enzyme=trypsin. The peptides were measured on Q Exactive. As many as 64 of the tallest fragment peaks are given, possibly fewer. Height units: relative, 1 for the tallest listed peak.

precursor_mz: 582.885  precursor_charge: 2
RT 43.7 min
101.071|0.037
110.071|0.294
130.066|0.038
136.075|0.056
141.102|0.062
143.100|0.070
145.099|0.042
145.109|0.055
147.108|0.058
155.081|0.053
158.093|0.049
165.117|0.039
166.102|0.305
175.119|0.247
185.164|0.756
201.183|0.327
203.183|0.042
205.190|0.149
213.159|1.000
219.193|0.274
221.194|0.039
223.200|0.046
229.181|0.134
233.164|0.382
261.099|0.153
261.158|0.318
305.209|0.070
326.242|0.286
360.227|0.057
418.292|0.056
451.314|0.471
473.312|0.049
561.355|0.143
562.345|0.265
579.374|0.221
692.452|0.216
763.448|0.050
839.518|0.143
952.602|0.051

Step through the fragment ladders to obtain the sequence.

The precursor appears at m/z 582.885 with charge 2+; its neutral mass is 1163.755 Da.

With water plus a proton (19.018) as the starting point, the y ladder from the C-terminus reads:
y1 451.314: +432.296 = K(+304.21)
y2 579.374: +128.060 = Q
y3 692.452: +113.078 = L/I
y4 839.518: +147.066 = F
y5 952.602: +113.084 = L/I
The gap from the last y ion to the whole peptide (MH+) is 212.16, which corresponds to a mass that would fit L/I + V

b series from the N-terminal end, starting value H+ (1.007):
b2 213.159: +212.152 = a mass that would fit L/I + V
b3 326.242: +113.083 = L/I
b4 473.312: +147.070 = F
Between the last b ion and the whole peptide (MH+ - H2O): 673.44 = an unread stretch

Sequence with mass gaps: (212.152 Da)LFLQK[iTRAQ8plex]. Any L could be I.

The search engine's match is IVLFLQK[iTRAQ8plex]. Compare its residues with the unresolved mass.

212.152 = IV (calculated 212.152)
Peptide mass: 1163.758 Da (calculated).

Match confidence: very high
Identified fragments: b2 at 213.159 | a2 at 185.164 | y1 at 451.314 | int LF-CO at 233.164 | int LF at 261.158 | b3 at 326.242 | y2-NH3 at 562.345 | y2 at 579.374 | y3 at 692.452 | y4 at 839.518 | whole tag at 305.209 | int VLF at 360.227 | y5 at 952.602 | b4 at 473.312 | Imm-Q at 101.071